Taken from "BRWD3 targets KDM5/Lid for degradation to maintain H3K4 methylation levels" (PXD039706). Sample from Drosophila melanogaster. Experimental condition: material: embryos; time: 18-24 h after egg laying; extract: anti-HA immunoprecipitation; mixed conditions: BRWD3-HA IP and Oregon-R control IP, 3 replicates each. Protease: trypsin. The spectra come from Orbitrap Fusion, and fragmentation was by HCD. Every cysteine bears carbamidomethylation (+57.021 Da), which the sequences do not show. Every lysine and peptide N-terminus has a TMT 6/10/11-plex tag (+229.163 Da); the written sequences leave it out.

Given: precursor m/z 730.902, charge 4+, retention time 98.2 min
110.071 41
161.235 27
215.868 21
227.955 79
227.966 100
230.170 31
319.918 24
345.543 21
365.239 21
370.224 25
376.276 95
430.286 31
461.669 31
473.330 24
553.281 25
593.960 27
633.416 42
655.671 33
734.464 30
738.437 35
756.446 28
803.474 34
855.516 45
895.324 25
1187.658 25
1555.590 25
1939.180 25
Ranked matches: {"LSPQTVLGSAGCWADTLSLTGSIK": "90%"}
PTMs: only the fixed ones; Share of listed intensity explained: 35%; Bonds covered: 6 of 23; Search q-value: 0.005; Protein match: Proteasome subunit beta type-1 (Prosbeta6, P40304); Observed mass: 2919.579 Da; Residues whose order the peaks leave open: L1-S2, P3-T5, L7-L19, G21-I23
Marked peaks: 376.276 y1, 633.416 y4, 734.464 y5, 430.286 b2, 756.446 b5, 855.516 b6, 738.437 b5-H2O, 230.170 tag ion